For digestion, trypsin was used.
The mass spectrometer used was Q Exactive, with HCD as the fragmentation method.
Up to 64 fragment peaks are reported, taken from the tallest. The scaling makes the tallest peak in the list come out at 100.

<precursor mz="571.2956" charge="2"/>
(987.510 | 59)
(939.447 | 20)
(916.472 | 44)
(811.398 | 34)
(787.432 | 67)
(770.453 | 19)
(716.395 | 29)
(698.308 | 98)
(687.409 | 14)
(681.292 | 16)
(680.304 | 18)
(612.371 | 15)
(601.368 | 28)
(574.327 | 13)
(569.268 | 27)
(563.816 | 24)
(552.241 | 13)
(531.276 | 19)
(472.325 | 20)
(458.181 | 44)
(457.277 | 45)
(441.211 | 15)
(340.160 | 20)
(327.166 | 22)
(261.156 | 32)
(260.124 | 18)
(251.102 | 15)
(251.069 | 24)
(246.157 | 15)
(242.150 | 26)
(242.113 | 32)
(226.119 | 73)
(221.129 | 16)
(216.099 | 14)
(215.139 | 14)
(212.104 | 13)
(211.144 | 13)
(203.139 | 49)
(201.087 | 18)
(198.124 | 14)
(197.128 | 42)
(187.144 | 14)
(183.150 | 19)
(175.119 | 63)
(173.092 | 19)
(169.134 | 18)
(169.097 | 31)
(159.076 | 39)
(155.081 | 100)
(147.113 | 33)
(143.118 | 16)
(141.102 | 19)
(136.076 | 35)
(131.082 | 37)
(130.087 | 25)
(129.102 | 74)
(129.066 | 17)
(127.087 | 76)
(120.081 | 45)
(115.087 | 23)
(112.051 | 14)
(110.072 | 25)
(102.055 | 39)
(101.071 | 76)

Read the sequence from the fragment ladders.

Precursor: m/z 571.2956; charge: 2+; neutral mass: 1140.577 Da.

y series | from C-terminus | start H2O + H+ (19.018):
y1 175.119: +156.101 = R
y2 246.157: +71.038 = A
y4 472.325: +226.168 = possibly L/I + L/I
y5 601.368: +129.043 = E
y6 716.395: +115.027 = D
y7 787.432: +71.037 = A
y8 916.472: +129.040 = E
y9 987.510: +71.038 = A
The gap from the last y ion to the whole peptide (MH+) is 154.07, which corresponds to a gap that could be G + P

b series, read from the N-terminus, beginning at a proton (1.007):
b2 155.081: +154.074 = a gap that could be G + P
b3 226.119: +71.038 = A

Sequence with mass gaps: <154.074>AEADE<226.168>AR.

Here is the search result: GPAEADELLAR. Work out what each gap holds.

154.074 = GP (calculated 154.074)
226.168 = LL (calculated 226.168)
Peptide mass: 1140.578 Da (calculated).

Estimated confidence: very high, 99%
Peaks accounted for: 155.081 is b2, 127.087 is a2, 226.119 is b3, 787.432 is y7, 175.119 is y1, 987.510 is y9, 916.472 is y8, 102.055 is imm. E, 716.395 is y6, 601.368 is y5, 472.325 is y4, 246.157 is y2, 198.124 is a3